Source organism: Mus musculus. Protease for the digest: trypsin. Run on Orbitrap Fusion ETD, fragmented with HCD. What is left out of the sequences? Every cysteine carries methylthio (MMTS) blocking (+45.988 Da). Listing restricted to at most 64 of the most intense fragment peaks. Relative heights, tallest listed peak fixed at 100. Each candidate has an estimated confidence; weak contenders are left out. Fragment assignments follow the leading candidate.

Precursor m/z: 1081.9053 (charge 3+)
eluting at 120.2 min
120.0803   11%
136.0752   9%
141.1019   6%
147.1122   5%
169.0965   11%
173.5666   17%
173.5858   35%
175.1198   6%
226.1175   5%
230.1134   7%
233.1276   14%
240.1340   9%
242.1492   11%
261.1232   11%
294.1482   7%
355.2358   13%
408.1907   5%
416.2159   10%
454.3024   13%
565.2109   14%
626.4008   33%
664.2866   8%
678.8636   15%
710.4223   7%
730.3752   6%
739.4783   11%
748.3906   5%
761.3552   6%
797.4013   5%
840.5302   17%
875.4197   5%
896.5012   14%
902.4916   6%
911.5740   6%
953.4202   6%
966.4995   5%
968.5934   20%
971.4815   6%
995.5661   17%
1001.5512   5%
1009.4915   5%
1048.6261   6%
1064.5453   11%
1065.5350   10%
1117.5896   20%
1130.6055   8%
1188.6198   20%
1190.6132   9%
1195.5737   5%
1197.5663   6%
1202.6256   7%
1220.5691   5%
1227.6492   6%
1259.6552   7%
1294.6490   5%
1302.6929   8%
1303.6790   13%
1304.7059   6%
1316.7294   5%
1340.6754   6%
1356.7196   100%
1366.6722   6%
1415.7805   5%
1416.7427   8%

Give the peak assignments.
175.12 y(1)+ +R; 626.40 y(6)+; 739.48 y(7)+ +L; 840.53 y(8)+ +T; 911.57 y(9)+ +A; 968.59 y(10)+ +G; 1117.59 y(11)+ +C; 1188.62 y(12)+ +A; 1259.66 y(13)+ +A; 1356.72 y(14)+ +P; 678.86 y(14)++; 242.15 b(3)+ +AAV; 355.24 b(4)+ +L; 454.30 b(5)+ +V; 710.42 b(7)+ +QQ; 896.50 b(8)+ +W; 995.57 b(9)+ +V; 1227.65 b(11)-H2O+; 141.10 PA-CO internal; 169.10 PA internal; 230.11 GAT internal; 240.13 PAA internal; 136.08 imm Y

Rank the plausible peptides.
AAVLVQQWVSYADTELIPAACGATLPALGLR, 0.90

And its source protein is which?
Valine--tRNA ligase (Vars1, Q9Z1Q9), residues 92 to 122.

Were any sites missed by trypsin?
No missed cleavages.